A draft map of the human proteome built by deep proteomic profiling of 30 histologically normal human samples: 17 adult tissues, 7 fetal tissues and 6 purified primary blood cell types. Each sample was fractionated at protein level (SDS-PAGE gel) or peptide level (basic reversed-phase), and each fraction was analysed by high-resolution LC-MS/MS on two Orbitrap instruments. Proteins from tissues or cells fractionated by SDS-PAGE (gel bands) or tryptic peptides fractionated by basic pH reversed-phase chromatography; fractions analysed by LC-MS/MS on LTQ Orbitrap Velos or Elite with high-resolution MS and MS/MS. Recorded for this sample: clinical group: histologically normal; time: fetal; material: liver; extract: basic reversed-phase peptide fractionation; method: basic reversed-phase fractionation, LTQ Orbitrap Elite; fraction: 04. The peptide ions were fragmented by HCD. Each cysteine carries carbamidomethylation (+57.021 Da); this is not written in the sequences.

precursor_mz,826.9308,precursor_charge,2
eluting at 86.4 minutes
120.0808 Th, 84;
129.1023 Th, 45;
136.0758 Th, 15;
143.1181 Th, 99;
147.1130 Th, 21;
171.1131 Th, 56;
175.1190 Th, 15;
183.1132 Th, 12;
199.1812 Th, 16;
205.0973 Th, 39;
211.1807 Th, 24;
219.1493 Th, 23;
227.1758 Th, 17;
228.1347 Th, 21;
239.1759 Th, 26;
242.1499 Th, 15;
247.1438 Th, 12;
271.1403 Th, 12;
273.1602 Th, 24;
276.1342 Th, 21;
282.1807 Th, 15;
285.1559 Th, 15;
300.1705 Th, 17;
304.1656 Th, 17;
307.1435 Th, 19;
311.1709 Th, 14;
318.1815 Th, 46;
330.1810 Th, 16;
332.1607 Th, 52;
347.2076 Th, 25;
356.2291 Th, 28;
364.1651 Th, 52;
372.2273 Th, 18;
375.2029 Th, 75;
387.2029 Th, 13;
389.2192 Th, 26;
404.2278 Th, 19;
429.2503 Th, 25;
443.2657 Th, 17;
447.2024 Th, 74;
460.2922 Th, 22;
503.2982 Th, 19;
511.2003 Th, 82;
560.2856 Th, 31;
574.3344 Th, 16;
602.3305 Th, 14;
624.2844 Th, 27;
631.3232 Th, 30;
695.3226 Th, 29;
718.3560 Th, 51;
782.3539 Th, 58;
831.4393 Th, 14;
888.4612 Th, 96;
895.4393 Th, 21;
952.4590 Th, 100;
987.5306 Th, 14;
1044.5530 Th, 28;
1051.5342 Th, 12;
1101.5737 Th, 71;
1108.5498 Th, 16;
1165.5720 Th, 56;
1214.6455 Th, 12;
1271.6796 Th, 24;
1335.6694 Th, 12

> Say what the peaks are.
147.1130 -> y1, 307.1435 -> y2, 364.1651 -> y3, 511.2003 -> y4, 624.2844 -> y5, 695.3226 -> y6, 782.3539 -> y7, 895.4393 -> y8, 952.4590 -> y9, 1051.5342 -> y10, 1108.5498 -> y11, 1165.5720 -> y12, 1335.6694 -> y14, 171.1131 -> b2, 318.1815 -> b3, 375.2029 -> b4, 602.3305 -> b7, 129.1023 -> y1-H2O, 447.2024 -> y4-CH4SO, 560.2856 -> y5-CH4SO, 718.3560 -> y7-CH4SO, 831.4393 -> y8-CH4SO, 888.4612 -> y9-CH4SO, 987.5306 -> y10-CH4SO, 1044.5530 -> y11-CH4SO, 1101.5737 -> y12-CH4SO, 631.3232 -> y13-NH3++, 300.1705 -> b3-H2O, 1271.6796 -> b14-H2O, 143.1181 -> a2, 347.2076 -> a4, 574.3344 -> a7, 205.0973 -> int. FG, 219.1493 -> int. VF-CO, 228.1347 -> int. GLG, 247.1438 -> int. VF, 271.1403 -> int. GGVG, 285.1559 -> int. GLGG, 304.1656 -> int. VFG, 120.0808 -> Imm-F

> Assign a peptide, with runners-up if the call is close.
AVFGLGGVGLSAIM[+15.9949]GCK [confident, 99%]